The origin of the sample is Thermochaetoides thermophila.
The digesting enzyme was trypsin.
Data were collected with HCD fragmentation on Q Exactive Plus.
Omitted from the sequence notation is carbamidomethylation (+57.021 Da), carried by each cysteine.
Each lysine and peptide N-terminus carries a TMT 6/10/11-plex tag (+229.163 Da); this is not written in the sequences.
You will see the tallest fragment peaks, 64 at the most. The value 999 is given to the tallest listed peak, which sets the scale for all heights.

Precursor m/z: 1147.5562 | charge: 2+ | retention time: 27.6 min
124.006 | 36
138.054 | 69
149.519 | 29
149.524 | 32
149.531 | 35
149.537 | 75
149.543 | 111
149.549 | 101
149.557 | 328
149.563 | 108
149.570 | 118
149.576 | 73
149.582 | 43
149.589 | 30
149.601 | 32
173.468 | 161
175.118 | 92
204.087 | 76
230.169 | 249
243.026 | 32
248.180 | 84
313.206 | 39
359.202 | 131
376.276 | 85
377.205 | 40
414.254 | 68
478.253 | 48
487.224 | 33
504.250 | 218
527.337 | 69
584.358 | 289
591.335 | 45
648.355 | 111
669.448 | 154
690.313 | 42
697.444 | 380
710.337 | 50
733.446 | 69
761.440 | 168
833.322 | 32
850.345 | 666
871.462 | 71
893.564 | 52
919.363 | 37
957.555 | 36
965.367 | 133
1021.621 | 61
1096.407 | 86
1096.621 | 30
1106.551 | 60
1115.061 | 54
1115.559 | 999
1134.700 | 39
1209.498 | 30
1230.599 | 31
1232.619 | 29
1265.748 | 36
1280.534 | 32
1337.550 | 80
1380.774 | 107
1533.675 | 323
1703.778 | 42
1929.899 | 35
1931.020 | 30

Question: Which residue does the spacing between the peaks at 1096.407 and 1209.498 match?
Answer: Gap: 113.091 | Match: leucine or isoleucine (L/I) | Residue mass: 113.084

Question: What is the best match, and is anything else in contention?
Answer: M(ox)TLGLPVGAIMN(deam)CADNSGAR
Match probability: 99%
Other contenders: none

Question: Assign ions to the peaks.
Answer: 175.118 -> y1, 230.169 -> tag ion, 377.205 -> b1, 414.254 -> b2-CH4SO, 478.253 -> b2, 487.224 -> y5-NH3, 504.250 -> y5, 527.337 -> b3-CH4SO, 584.358 -> b4-CH4SO, 591.335 -> b3, 648.355 -> b4, 690.313 -> y7, 697.444 -> b5-CH4SO, 733.446 -> a5, 761.440 -> b5, 833.322 -> y8-NH3, 850.345 -> y8, 893.564 -> b7-CH4SO, 957.555 -> b7, 965.367 -> y9, 1021.621 -> b9-CH4SO, 1096.407 -> y10, 1115.559 -> prec-CH4SO++, 1134.700 -> b10-CH4SO, 1209.498 -> y11, 1265.748 -> b11-CH4SO, 1280.534 -> y12, 1337.550 -> y13, 1380.774 -> b12-CH4SO, 1533.675 -> y15, 1703.778 -> y17

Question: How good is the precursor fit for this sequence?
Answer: Calculated m/z: 1147.5607; error: -3.9 ppm.

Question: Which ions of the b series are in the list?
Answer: b1, b2, b3, b4, b5 and b7.

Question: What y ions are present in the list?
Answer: y1, y5, y7, y8, y9, y10, y11, y12, y13, y15 and y17.